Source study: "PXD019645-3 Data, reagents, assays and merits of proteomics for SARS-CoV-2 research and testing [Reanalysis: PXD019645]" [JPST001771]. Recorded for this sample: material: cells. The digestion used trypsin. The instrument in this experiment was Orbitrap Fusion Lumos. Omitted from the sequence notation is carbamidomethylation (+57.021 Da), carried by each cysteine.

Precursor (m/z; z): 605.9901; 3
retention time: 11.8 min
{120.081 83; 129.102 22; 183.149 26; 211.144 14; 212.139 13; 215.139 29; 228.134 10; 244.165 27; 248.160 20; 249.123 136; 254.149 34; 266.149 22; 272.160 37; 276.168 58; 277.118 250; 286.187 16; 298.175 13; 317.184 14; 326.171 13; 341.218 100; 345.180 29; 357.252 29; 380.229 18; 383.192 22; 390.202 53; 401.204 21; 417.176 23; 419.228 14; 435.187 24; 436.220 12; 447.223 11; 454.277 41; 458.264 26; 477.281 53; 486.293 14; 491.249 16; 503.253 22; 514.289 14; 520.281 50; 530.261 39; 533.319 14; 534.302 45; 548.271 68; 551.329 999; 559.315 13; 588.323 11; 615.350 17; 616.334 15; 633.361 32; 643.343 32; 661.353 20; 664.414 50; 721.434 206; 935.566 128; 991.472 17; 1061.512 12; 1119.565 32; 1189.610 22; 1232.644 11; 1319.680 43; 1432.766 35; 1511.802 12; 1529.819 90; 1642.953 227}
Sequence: [Acetyl]-MLPLSIKDDEYKPPK
Est. probability: 90%
Theoretical neutral mass: 1814.9488 Da | Error: -0.2 ppm | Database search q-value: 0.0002 | Neutral mass: 1814.948 Da
Fragment assignments: 244.165 y2 | 341.218 y3 | 991.472 y8 | 1119.565 y9 | 1232.644 y10 | 1319.680 y11 | 1432.766 y12 | 1529.819 y13 | 129.102 y1-H2O | 615.350 y5-NH3 | 1511.802 y13-H2O